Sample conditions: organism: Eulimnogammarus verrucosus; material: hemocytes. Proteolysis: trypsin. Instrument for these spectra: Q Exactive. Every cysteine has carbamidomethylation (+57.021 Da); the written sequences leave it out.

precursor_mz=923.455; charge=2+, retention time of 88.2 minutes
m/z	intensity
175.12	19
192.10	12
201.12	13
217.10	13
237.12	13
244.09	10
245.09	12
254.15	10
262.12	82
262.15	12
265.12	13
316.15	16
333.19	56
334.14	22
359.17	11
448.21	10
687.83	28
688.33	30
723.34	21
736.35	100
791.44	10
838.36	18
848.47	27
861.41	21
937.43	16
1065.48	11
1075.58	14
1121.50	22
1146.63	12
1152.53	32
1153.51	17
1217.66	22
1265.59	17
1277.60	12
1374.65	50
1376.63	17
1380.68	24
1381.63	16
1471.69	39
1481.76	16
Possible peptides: {"FNLPPGVMEHFETATR": "fairly confident"}
Mods: none
Molecular formula: C83H124N22O24S
Monoisotopic mass: 1844.8880 Da
Neutral mass: 1844.895 Da
Annotated peaks: 175.12: y1, 861.41: y7, 1121.50: y9, 1277.60: y11, 1374.65: y12, 687.83: y12^2+, 1471.69: y13, 736.35: y13^2+, 262.12: b2, 245.09: b2-17, 1381.63: b12-17, 254.15: int PGV, 688.33: y12^2+ iso1